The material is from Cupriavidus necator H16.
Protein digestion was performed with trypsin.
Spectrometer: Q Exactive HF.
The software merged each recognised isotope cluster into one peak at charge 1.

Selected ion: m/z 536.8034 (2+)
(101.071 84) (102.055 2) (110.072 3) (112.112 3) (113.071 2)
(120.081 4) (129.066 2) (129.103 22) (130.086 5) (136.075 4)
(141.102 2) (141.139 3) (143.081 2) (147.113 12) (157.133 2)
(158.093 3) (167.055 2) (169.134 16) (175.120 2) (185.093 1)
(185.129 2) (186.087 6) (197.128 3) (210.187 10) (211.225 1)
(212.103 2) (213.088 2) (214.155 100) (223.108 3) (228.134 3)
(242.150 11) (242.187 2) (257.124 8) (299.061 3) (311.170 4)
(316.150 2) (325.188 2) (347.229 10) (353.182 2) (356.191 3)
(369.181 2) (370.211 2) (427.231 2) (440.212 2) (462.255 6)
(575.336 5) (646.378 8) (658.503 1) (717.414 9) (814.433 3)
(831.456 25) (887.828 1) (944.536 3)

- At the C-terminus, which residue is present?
  Lysine [K].

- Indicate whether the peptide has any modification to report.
  Reportable modification: yes; carbamidomethylation on the N-terminus.

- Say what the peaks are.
  101.071 = a1, 129.066 = b1, 129.103 = y1-H2O, 130.086 = y1-NH3, 143.081 = internal AA, 147.113 = y1, 157.133 = internal AL-CO, 158.093 = internal NA-CO, 185.129 = internal AL, 186.087 = internal NA, 214.155 = a2, 228.134 = internal LN, 242.150 = b2, 242.187 = y2-H2O, 257.124 = internal NAA, 316.150 = internal LDS, 347.229 = y3, 356.191 = b3, 370.211 = internal LNAA, 427.231 = b4, 462.255 = y4, 575.336 = y5, 646.378 = y6, 717.414 = y7, 814.433 = y8-NH3, 831.456 = y8, 944.536 = y9

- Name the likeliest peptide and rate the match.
  [Carbamidomethyl]-ALNAALDSIK, fairly confident, 85% / another sequence or form, doubtful, 15%

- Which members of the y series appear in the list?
  y1, y3, y4, y5, y6, y7, y8 and y9.

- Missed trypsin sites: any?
  Zero.

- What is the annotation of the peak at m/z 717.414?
  The m/z 717.414 peak is y7, meaning the last 7 residues (AALDSIK), charge 1+.

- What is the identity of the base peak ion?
  m/z 214.155 is a2: the first 2 residues (AL), charge 1+, minus CO.